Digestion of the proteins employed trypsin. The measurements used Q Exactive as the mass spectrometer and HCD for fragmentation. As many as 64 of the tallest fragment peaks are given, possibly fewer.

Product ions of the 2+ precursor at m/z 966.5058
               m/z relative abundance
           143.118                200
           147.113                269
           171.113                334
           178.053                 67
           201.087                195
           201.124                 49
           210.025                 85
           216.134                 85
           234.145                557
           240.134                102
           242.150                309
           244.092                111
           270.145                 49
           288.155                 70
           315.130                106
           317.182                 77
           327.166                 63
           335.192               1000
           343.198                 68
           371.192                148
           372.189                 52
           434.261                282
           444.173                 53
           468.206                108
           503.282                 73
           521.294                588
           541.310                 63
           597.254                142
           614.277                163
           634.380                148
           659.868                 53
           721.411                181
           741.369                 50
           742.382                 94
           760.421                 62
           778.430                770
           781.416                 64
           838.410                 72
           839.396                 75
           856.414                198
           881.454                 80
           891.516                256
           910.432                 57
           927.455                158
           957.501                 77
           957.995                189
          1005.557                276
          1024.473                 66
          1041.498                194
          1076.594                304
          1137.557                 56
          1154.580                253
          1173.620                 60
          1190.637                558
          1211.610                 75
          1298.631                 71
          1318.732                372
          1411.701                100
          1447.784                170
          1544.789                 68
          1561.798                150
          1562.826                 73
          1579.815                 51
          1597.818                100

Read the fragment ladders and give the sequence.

With m/z 966.5058 and charge 2+, the precursor has a neutral mass of 1930.997 Da.

The y ions, taken from the C-terminus, build up from water plus a proton (19.018):
y1 147.113: +128.095 = K
y2 234.145: +87.032 = S
y3 335.192: +101.047 = T
y4 434.261: +99.069 = V
y5 521.294: +87.033 = S
y6 634.380: +113.086 = L/I
y7 721.411: +87.031 = S
y8 778.430: +57.019 = G
y9 891.516: +113.086 = L/I
y10 1005.557: +114.041 = N
y11 1076.594: +71.037 = A
y12 1190.637: +114.043 = N
y13 1318.732: +128.095 = K
y14 1447.784: +129.052 = E
From the final y ion to the full peptide (MH+): 484.22 = unidentified residues

Stepping through the b ions from the N-terminus, beginning from a proton (1.007):
b2 171.113: +170.106 = possibly A + V, or G + L/I
b3 242.150: +71.037 = A
b4 371.192: +129.042 = E
b6 614.277: +243.085 = possibly D + Q, or E + N, or G + W
b8 856.414: +242.137 = possibly E + L/I, or K + N
b9 927.455: +71.041 = A
b10 1041.498: +114.043 = N
b11 1154.580: +113.082 = L/I
b12 1211.610: +57.030 = G
b13 1298.631: +87.021 = S
b? 1597.818: +299.187 = unidentified residues
Gap between the last b ion and the whole peptide (MH+, less water): 316.18 = unidentified residues

Given the precursor mass, the b ion at 371.192 and the y ion at 1447.784 break bonds that are 114.04 apart: N

Partial sequence: [170.106]AENEKNANLGSLSVTSK. Read L as L or I.

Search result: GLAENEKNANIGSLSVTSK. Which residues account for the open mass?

The gap of 170.106 is GL, calculated 170.106.
The whole peptide comes to 1930.996 Da, against 1930.997 measured.

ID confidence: near certain
Identified fragments: 147.113 [y1] | 234.145 [y2] | 335.192 [y3] | 434.261 [y4] | 521.294 [y5] | 634.380 [y6] | 721.411 [y7] | 778.430 [y8] | 891.516 [y9] | 1005.557 [y10] | 503.282 [y10^2+] | 1076.594 [y11] | 1190.637 [y12] | 1318.732 [y13] | 659.868 [y13^2+] | 1447.784 [y14] | 781.416 [y15^2+] | 881.454 [y17^2+] | 171.113 [b2] | 242.150 [b3] | 371.192 [b4] | 614.277 [b6] | 856.414 [b8] | 927.455 [b9] | 1041.498 [b10] | 1154.580 [b11] | 1211.610 [b12] | 1298.631 [b13] | 1597.818 [b16] | 216.134 [y2-H2O] | 317.182 [y3-H2O] | 760.421 [y8-H2O] | 1173.620 [y12-NH3] | 1544.789 [y15-NH3] | 468.206 [b5-NH3] | 597.254 [b6-NH3] | 838.410 [b8-H2O] | 839.396 [b8-NH3] | 910.432 [b9-NH3] | 1024.473 [b10-NH3] | 1137.557 [b11-NH3] | 741.369 [b15-NH3^2+] | 1579.815 [b16-H2O] | 143.118 [a2] | 343.198 [a4] | 957.501 [precursor-H2O^2+] | 957.995 [precursor-NH3^2+] | 201.087 [internal AE] | 201.124 [internal SL] | 244.092 [internal EN] | 270.145 [internal SLS-H2O] | 288.155 [internal SLS] | 315.130 [internal AEN] | 372.189 [internal NEK] | 444.173 [internal AENE]